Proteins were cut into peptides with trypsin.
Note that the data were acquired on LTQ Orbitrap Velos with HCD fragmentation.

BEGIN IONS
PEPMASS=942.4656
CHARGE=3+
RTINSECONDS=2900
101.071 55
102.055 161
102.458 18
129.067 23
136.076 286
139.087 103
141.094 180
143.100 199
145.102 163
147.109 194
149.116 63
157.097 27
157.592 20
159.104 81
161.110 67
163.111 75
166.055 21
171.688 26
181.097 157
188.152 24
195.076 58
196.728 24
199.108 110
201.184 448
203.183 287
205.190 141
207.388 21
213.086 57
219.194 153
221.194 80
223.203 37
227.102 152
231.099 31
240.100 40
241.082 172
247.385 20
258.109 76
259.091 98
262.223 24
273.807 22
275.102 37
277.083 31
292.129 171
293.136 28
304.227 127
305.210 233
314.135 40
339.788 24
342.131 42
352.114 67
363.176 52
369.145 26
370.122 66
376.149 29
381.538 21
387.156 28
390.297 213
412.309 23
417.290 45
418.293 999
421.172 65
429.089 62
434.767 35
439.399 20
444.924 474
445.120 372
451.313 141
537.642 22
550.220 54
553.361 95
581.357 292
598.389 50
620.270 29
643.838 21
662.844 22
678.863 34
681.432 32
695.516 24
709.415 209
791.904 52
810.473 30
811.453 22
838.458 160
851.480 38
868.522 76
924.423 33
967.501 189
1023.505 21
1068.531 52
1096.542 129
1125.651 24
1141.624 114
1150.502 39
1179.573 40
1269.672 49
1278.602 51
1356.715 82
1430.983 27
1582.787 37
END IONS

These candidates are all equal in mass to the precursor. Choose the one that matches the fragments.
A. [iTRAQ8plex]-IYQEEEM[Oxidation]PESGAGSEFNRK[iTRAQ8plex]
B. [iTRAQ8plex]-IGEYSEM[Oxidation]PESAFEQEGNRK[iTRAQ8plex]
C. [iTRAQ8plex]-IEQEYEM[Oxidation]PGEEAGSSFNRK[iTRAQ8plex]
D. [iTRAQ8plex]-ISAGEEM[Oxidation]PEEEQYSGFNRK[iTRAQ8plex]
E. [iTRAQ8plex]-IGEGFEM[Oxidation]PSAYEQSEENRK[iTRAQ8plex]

Candidate A, [iTRAQ8plex]-IYQEEEM[Oxidation]PESGAGSEFNRK[iTRAQ8plex]. b and y ions matched in the spectrum: 15 for A, 2 for B, 8 for C, 4 for D and 2 for E.

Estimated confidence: almost certain, 99%
Fragment annotation:
418.293: b1
581.357: b2
136.076: immonium Y
305.210: cleaved tag
390.297: a1
709.415: b3
967.501: b5
102.055: immonium E
838.458: b4
451.313: y1
1096.542: b6
1141.624: y7
553.361: a2
1356.715: y10
868.522: y4
421.172: internal YQE
101.071: immonium Q
791.904: y12^2+
1068.531: a6
1269.672: y9
1179.573: b7-CH4SO
314.135: internal PES
1582.787: y12
434.767: y4^2+
678.863: y10^2+
681.432: a3
810.473: a4